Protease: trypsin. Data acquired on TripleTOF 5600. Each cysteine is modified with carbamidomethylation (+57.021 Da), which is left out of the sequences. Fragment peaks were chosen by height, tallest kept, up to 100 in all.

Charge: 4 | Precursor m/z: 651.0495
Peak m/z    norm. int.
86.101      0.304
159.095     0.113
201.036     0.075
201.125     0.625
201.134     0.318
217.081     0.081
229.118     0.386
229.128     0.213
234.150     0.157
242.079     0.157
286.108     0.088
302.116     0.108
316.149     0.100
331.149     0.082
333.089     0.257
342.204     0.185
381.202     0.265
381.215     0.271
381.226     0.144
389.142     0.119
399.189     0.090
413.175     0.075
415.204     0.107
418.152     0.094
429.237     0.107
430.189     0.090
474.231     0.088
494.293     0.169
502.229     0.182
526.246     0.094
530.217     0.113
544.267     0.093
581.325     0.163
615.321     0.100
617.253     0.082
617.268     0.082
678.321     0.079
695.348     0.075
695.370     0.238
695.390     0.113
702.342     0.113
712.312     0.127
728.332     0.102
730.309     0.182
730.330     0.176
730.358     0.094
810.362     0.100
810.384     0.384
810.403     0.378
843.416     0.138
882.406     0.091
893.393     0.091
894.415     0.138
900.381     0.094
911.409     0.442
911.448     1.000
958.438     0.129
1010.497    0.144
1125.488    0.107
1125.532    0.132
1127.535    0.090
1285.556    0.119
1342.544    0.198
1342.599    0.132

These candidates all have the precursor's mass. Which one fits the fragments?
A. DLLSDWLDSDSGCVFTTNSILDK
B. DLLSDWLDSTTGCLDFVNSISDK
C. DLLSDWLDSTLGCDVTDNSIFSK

C
b and y ion matches: 7 for A, 8 for B and 19 for C.

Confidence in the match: 99%
Fragment assignments: 911.448: y8, 201.125: a2, 229.118: b2, 810.403: y7, 381.215: y3, 695.370: y6, 342.204: b3, 502.229: internal-LSDW, 730.330: b6, 494.293: y4, 581.325: y5, 234.150: y2, 1010.497: y9, 843.416: b7, 894.415: y8-NH3, 1125.532: y10, 1342.599: y12, 958.438: b8, 389.142: internal-SDW, 1285.556: y11, 702.342: a6, 159.095: immonium W, 429.237: b4, 728.332: y13++, 316.149: internal-LSD, 526.246: b5-H2O, 544.267: b5, 430.189: internal-VTDN, 217.081: internal-TD